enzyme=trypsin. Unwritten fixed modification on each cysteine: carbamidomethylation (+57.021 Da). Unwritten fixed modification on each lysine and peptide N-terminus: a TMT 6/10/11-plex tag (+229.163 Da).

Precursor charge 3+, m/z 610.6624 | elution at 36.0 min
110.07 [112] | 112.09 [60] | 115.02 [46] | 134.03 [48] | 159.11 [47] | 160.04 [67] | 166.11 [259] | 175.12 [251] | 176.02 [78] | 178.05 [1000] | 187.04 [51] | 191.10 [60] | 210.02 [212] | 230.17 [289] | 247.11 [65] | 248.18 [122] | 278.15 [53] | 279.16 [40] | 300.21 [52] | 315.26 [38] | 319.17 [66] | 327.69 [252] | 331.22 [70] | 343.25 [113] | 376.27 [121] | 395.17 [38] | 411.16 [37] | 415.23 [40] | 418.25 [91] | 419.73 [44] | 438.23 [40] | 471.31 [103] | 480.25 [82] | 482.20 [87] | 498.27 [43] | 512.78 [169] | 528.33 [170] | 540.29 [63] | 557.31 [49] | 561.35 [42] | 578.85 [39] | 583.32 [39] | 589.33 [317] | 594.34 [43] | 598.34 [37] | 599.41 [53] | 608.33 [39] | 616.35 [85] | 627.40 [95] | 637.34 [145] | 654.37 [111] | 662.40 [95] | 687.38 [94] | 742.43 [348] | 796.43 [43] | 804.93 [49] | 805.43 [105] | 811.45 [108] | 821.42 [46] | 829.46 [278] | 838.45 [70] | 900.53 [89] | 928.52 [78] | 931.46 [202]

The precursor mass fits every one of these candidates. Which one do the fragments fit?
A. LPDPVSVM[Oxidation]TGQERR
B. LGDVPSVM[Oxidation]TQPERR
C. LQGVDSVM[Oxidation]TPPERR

Option C. b and y ions matched in the spectrum: 4 for A, 6 for B and 14 for C.

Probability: 0.99
Annotation: y1 +R (175.12), y2 +R (331.22), y2++ (166.11), y4 +PE (557.31), y4++ (279.16), y5 +P (654.37), y5++ (327.69), b1 +L (343.25), b2 +Q (471.31), b3 +G (528.33), b4 +V (627.40), b5 +D (742.43), b6 +S (829.46), b7 +V (928.52), y4-NH3 (540.29), y5-NH3 (637.34), y5-NH3++ (319.17), y7-CH4SO (838.45), b6-H2O (811.45), a1 (315.26), a4 (599.41), a7 (900.53), p-CH4SO+++ (589.33), internal PPER (480.25), immonium R-NH3 (112.09), tag ion (230.17)